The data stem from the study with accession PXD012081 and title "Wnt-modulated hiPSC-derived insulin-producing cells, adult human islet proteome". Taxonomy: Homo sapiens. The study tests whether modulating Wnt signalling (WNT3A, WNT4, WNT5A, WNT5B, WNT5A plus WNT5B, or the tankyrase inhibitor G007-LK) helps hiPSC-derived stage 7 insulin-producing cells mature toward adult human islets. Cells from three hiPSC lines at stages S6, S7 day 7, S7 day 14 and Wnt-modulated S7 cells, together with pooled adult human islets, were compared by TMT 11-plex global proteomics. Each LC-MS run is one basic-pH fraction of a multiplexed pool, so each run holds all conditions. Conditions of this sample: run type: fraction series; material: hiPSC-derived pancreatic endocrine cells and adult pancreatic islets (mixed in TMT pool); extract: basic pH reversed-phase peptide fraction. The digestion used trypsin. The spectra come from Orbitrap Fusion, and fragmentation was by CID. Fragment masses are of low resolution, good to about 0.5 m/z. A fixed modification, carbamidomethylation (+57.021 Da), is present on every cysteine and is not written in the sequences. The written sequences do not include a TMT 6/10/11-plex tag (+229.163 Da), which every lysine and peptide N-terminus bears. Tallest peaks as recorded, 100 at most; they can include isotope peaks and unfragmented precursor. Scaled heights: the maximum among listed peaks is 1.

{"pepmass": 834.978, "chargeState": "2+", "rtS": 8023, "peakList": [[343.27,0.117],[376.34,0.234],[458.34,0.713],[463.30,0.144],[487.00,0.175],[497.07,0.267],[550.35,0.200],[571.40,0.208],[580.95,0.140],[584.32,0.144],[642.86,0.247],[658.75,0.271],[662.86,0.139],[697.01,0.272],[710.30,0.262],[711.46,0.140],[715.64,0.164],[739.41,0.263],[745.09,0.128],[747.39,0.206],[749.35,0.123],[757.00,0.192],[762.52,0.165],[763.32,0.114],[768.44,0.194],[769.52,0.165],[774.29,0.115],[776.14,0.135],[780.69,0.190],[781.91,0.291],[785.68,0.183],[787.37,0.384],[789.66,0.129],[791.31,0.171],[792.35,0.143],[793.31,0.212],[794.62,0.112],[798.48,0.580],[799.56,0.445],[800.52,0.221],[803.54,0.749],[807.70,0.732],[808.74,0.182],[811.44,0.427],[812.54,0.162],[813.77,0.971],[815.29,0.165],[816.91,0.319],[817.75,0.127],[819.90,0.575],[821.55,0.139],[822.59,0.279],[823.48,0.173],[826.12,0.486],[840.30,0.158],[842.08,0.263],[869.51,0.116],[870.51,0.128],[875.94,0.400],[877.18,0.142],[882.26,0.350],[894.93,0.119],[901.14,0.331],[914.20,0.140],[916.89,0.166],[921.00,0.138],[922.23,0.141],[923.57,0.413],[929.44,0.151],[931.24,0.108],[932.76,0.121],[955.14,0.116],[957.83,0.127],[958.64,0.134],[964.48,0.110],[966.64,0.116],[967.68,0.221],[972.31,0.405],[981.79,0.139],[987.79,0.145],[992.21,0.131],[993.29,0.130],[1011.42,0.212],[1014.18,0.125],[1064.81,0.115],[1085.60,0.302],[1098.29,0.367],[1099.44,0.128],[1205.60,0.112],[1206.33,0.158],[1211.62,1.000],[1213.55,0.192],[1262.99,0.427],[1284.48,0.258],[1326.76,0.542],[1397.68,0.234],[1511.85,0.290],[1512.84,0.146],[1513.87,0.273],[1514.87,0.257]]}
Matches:
1. LDLSENAIQAIPR	99%
Theoretical neutral mass: 1667.9409 Da | Explained intensity: 25% | Backbone bonds with an ion: 11 of 12 | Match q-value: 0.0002 | Protein match: Slit homolog 1 protein (SLIT1, O75093) | Location: 138-150 | Organism: Homo sapiens | Observed mass: 1667.941 Da
Peaks accounted for: 343.27 -> b1; 458.34 -> b2; 571.40 -> b3; 584.32 -> y5; 768.44 -> y7; 787.37 -> b5; 826.12 -> prec-H2O^2+; 882.26 -> y8; 972.31 -> b7; 1011.42 -> y9; 1085.60 -> b8; 1098.29 -> y10; 1099.44 -> y10 iso1; 1211.62 -> y11; 1213.55 -> b9; 1284.48 -> b10; 1326.76 -> y12; 1397.68 -> b11